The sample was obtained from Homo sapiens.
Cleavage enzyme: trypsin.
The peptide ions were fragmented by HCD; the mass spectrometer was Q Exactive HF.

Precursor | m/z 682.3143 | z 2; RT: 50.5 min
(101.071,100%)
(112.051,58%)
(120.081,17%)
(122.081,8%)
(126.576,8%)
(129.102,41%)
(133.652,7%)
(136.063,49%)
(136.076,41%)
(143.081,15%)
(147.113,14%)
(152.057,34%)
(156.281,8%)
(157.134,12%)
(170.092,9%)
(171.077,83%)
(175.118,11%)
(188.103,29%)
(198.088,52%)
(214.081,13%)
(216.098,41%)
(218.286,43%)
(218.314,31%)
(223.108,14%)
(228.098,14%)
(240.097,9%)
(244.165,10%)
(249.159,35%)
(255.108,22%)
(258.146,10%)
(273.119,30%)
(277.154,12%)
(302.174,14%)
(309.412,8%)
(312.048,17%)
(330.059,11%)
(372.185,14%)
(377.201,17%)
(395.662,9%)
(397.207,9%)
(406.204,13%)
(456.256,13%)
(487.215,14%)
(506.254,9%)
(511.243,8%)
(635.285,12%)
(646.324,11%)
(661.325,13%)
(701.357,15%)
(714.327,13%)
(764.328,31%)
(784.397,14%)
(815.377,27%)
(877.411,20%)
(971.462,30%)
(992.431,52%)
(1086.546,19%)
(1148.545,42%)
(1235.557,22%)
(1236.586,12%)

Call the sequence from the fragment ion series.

Given a precursor m/z of 682.3143 and a charge of 2+, the neutral mass equals 1362.614 Da.

y ladder, read from the C-terminal end, beginning with water plus a proton (19.018):
y1 147.113: +128.095 = K
y3 377.201: +230.088 = a gap that fits E + T (order open)
y4 506.254: +129.053 = E
y5 635.285: +129.031 = E
y6 764.328: +129.043 = E
y7 877.411: +113.083 = L/I
y8 992.431: +115.020 = D
y? 1235.557: +243.126 = a gap that fits D + K, or R + S (order open)
What is left from the last y ion to MH+: 128.06 = A with the terminal +57.02

Series: b; read from: N-terminus; start: a proton (1.007):
b2 216.098: +215.091 = a gap that fits N + T, or Q + S (order open)
b3 273.119: +57.021 = G
b4 372.185: +99.066 = V
b5 487.215: +115.030 = D

Given the precursor mass, the b ion at 216.098 and the y ion at 1235.557 break bonds that are 87.03 apart: S

These steps get as far as (cam)-ASGVDLEEE(230.088 Da)K, leaving the gaps open. I and L are not distinguished.

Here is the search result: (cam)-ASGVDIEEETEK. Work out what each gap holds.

- TE: calculated 230.090, observed 230.088
Peptide mass: 1362.615 Da (calculated).

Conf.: fairly confident
Fragment ions:
m/z 101.071: a1
m/z 129.102: y1-H2O
m/z 147.113: y1
m/z 188.103: a2
m/z 198.088: b2-H2O
m/z 216.098: b2
m/z 255.108: b3-H2O
m/z 258.146: y2-H2O
m/z 273.119: b3
m/z 372.185: b4
m/z 377.201: y3
m/z 487.215: b5
m/z 506.254: y4
m/z 635.285: y5
m/z 764.328: y6
m/z 877.411: y7
m/z 992.431: y8
m/z 1148.545: y10
m/z 1235.557: y11